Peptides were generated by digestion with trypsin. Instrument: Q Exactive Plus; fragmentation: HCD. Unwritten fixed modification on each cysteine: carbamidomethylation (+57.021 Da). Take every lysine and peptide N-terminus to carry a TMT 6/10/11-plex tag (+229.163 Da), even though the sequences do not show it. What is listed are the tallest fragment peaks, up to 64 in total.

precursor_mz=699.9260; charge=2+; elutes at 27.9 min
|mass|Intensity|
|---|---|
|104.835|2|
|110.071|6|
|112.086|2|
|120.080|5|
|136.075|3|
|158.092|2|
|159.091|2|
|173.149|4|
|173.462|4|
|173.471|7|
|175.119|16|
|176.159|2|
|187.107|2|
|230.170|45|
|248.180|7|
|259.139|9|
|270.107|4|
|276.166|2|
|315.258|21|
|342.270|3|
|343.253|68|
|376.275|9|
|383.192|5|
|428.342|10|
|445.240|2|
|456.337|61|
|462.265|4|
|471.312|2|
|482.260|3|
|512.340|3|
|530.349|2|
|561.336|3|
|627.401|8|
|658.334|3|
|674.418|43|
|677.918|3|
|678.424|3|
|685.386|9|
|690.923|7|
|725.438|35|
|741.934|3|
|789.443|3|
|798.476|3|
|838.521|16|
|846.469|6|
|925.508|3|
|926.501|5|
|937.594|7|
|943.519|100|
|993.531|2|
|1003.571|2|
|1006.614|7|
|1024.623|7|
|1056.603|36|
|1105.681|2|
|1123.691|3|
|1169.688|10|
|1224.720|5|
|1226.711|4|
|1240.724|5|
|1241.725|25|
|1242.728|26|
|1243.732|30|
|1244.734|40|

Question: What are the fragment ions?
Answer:
mz,ion
175.119,y_1 +R
276.166,y_2 +T
462.265,y_4 +SV
561.336,y_5 +V
674.418,y_6 +L
789.443,y_7 +D
846.469,y_8 +G
943.519,y_9 +P
1056.603,y_10 +L
343.253,b_1 +L
456.337,b_2 +L
725.438,b_5 +PGD
838.521,b_6 +L
937.594,b_7 +V
1024.623,b_8 +S
1123.691,b_9 +V
158.092,y_1-NH3
259.139,y_2-NH3
445.240,y_4-NH3
925.508,y_9-H2O
1006.614,b_8-H2O
1105.681,b_9-H2O
315.258,a_1
428.342,a_2
690.923,p-H2O++
187.107,int(VS)
270.107,int(PGD)
383.192,int(LPGD)
482.260,int(PGDLV)
112.086,imm(R-NH3)
230.170,tag ion

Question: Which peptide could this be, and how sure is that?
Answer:
#1 LLPGDLVSVTR - 0.99

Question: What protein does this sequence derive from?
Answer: Cation-transporting ATPase-like protein (CTHT_0032200, G0S4Z4, Chaetomium thermophilum), residues 277 to 287.

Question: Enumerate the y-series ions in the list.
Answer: y1, y2, y4, y5, y6, y7, y8, y9 and y10.

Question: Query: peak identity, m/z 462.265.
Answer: m/z 462.265 is identified as y_4, representing the last 4 residues (SVTR), charge 1+.

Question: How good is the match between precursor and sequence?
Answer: Taking 699.9295 as the calculated m/z, the error equals -5.0 ppm.